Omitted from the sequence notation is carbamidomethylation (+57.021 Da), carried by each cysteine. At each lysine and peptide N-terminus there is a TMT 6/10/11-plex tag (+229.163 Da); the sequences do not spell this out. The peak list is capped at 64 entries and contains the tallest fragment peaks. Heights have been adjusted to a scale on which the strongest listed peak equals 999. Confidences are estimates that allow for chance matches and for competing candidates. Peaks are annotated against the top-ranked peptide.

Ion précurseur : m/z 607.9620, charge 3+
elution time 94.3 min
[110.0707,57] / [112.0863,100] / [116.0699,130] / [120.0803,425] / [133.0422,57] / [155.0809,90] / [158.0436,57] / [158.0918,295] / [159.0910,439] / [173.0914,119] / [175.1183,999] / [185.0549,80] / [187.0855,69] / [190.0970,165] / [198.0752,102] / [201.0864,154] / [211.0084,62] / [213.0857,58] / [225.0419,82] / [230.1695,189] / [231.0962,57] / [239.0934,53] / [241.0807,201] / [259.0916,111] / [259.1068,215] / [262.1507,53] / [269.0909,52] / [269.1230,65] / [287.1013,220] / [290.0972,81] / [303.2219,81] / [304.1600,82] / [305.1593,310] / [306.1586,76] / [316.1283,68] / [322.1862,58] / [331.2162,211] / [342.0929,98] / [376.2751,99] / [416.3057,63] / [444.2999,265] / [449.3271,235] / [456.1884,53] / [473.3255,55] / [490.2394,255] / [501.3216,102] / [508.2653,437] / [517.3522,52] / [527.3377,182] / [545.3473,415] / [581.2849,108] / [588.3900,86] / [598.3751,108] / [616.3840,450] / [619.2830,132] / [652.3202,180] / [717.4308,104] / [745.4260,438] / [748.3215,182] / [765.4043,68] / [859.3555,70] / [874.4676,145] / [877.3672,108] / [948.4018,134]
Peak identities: imm(R-NH3) = 112.09, internal TA-H2O = 155.08, y1-NH3 = 158.09, imm(W) = 159.09, internal TA = 173.09, y1 = 175.12, internal AE = 201.09, tag ion = 230.17, internal EE-CO = 231.10, internal EE-H2O = 241.08, internal EE = 259.09, a1 = 303.22, y2 = 304.16, internal EW = 316.13, b1 = 331.22, a2 = 416.31, b2 = 444.30, y3 = 490.24, a3 = 517.35, b3-H2O = 527.34, b3 = 545.35, a4 = 588.39, b4-H2O = 598.38, b4 = 616.38, y4 = 619.28, a5 = 717.43, b5 = 745.43, y5 = 748.32, y6-H2O = 859.36, b6 = 874.47, y6 = 877.37, y7 = 948.40
Best candidate: TLTAEEAEEEWER
Probability: 99%
Modifications: only the fixed ones | Calculated mass: 1820.8631 Da | Cleavages seen: 12 of 12 | Measured neutral mass: 1820.864 Da | Order not shown by the fragments: none

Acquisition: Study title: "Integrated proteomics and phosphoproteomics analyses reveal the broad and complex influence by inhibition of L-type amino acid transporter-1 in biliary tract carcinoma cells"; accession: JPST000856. The sample was prepared from Homo sapiens. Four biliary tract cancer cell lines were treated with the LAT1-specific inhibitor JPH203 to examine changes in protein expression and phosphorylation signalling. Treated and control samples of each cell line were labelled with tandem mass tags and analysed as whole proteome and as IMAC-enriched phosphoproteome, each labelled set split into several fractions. Experimental condition: strain: KKU-100; material: biliary tract cancer cells; extract: whole proteome. Proteolytic enzyme: trypsin. Note that the instrument was Q Exactive.